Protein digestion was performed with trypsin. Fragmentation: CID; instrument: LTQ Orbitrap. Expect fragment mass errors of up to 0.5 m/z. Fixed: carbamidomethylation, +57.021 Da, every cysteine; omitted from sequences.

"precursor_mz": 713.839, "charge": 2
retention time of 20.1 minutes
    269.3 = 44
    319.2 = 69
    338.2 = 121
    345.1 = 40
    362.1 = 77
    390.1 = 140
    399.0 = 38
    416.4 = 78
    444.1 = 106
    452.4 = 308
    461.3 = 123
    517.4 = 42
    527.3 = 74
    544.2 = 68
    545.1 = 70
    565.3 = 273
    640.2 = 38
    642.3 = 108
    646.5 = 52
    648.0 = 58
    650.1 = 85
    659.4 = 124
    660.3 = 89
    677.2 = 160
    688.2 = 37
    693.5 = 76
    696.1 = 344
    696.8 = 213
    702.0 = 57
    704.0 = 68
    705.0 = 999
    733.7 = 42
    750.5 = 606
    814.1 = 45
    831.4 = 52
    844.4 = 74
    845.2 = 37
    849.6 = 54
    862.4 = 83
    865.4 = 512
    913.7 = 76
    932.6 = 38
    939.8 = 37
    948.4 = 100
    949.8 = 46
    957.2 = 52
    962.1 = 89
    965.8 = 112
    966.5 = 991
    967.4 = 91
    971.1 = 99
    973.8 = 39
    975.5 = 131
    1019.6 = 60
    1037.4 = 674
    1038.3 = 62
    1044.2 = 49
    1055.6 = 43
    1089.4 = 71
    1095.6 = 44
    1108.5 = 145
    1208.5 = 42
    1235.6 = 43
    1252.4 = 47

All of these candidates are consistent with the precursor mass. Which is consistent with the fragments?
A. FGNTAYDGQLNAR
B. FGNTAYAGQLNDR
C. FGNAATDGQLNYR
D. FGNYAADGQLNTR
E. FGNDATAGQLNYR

FGNAATDGQLNYR, candidate C. Match counts for b and y ions: 4 for A, 6 for B, 18 for C, 8 for D and 14 for E.

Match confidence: very strong, 99%
Fragment matches:
b3	319.2
y2	338.2
a4	362.1
b4	390.1
b5-NH3	444.1
y3	452.4
b5	461.3
b6-H2O	544.2
y4	565.3
b7-H2O	659.4
b7	677.2
y5	693.5
parent-H2O(2+)	705.0
y6	750.5
b9-H2O	844.4
b9	862.4
y7	865.4
y8	966.5
y8 iso1	967.4
b10	975.5
y9	1037.4
y9 iso1	1038.3
b11	1089.4
y10	1108.5
b12-NH3	1235.6